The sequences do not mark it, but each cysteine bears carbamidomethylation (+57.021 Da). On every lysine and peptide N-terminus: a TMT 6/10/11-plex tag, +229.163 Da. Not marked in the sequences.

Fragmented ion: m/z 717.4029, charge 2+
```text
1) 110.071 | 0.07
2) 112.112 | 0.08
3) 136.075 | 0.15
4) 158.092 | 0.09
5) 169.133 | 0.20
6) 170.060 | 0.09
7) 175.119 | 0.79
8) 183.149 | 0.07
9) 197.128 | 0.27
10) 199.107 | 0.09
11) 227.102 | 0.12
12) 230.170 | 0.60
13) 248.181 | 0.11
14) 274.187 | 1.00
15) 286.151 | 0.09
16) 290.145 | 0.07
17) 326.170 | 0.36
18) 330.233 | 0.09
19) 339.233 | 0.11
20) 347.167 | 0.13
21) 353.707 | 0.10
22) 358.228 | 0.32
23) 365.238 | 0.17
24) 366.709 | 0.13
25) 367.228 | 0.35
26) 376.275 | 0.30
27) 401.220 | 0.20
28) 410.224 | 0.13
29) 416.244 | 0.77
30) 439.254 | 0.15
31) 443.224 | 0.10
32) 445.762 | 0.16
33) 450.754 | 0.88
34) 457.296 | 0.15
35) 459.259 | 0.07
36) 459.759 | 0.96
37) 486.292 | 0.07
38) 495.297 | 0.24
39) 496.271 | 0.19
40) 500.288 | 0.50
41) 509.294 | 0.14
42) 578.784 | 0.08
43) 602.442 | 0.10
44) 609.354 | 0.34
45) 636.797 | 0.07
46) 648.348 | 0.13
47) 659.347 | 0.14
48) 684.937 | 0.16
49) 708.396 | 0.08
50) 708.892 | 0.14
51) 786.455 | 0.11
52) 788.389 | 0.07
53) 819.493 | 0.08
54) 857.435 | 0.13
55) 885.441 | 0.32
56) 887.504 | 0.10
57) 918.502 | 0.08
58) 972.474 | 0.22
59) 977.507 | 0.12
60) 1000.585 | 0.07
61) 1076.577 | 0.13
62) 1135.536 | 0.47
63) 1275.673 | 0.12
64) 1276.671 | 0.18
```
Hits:
* QVSLETLMQR (prob. 99%)
Precursor error: +0.1 ppm
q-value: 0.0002
Precursor neutral mass: 1432.791 Da
Residues whose order the peaks leave open: S3-E5, M8-Q9
Fragment matches:
| m/z | ion |
|---|---|
| 175.119 | y1 |
| 230.170 | tag ion |
| 358.228 | b1 |
| 457.296 | b2 |
| 708.892 | precursor-17(2+) |
| 648.348 | y5 |
| 1076.577 | y9 |
| 977.507 | y8 |
| 786.455 | b5 |
| 887.504 | b6 |
| 158.092 | y1-17 |
| 330.233 | a1 |
| 286.151 | y2-17 |
| 708.396 | precursor-18(2+) |
| 1000.585 | b7 |

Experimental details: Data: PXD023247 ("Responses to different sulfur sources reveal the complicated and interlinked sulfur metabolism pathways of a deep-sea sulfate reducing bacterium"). Biological source: Oceanidesulfovibrio marinus. Peptides were produced with trypsin as the protease. Spectra were recorded on Q Exactive Plus using HCD fragmentation.